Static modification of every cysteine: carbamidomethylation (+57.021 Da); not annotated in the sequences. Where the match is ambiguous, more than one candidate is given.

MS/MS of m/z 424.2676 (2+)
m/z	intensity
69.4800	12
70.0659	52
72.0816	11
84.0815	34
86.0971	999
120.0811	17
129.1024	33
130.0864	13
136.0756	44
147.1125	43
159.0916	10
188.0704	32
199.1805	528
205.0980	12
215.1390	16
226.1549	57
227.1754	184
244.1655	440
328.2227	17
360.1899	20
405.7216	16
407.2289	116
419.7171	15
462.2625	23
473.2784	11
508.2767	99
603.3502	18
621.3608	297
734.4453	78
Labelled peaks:
147.1125	y1 +K
244.1655	y2 +P
407.2289	y3 +Y
508.2767	y4 +T
621.3608	y5 +I
734.4453	y6 +L
227.1754	b2 +LL
129.1024	y1-H2O
130.0864	y1-NH3
226.1549	y2-H2O
603.3502	y5-H2O
199.1805	a2
215.1390	internal-IT
328.2227	internal-LIT
70.0659	imm. P
84.0815	imm. K-NH3
86.0971	imm. L/I
136.0756	imm. Y
Sequences that fit: {"LLITYPK": 0.99}
Modifications: none; Calculated mass: 846.5215 Da; Share of listed intensity explained: 94%; Backbone bonds with an ion: 6 of 6; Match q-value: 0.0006; Stretches of unproven order: none

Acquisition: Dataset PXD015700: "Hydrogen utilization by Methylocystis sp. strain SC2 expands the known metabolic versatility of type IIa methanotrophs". The sample comes from Methylocystis hydrogenophila. Experimental condition: strain: SC2; material: cells. Proteins were subjected to digestion with trypsin. Acquisition instrument: Q Exactive.